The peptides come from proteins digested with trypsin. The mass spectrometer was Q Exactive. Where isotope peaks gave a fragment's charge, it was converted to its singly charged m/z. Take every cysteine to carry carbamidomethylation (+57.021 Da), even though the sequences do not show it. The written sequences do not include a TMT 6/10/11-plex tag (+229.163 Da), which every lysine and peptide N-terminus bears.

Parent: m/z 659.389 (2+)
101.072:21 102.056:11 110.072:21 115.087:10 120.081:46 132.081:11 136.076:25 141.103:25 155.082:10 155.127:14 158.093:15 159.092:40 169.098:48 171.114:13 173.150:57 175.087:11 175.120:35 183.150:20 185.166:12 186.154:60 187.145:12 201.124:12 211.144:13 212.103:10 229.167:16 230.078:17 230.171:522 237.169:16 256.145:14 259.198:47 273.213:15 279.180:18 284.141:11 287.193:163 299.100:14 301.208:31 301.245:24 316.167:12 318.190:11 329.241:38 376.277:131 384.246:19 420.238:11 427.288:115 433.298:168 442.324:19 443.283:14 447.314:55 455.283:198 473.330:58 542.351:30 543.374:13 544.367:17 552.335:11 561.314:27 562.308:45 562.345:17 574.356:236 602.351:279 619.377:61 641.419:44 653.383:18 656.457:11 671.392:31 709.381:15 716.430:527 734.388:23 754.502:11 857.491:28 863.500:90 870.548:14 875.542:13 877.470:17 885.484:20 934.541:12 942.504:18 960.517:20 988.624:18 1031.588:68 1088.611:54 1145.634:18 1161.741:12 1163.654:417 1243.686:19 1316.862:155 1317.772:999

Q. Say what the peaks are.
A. 120.081 is imm. F | 159.092 is imm. W | 230.171 is whole tag | 259.198 is a1 | 287.193 is b1 | 316.167 is PAF internal | 376.277 is y1 | 384.246 is b2 | 427.288 is a3 | 433.298 is y2 | 455.283 is b3 | 574.356 is a4 | 602.351 is b4 | 619.377 is y3 | 716.430 is y4 | 857.491 is a6 | 863.500 is y5 | 885.484 is b6 | 934.541 is y6 | 942.504 is b7 | 1031.588 is y7 | 1317.772 is prec

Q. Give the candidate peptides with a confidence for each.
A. GPAFPWGK
Match confidence: 99%
Alternative assignments: -

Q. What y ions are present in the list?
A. y1, y2, y3, y4, y5, y6 and y7.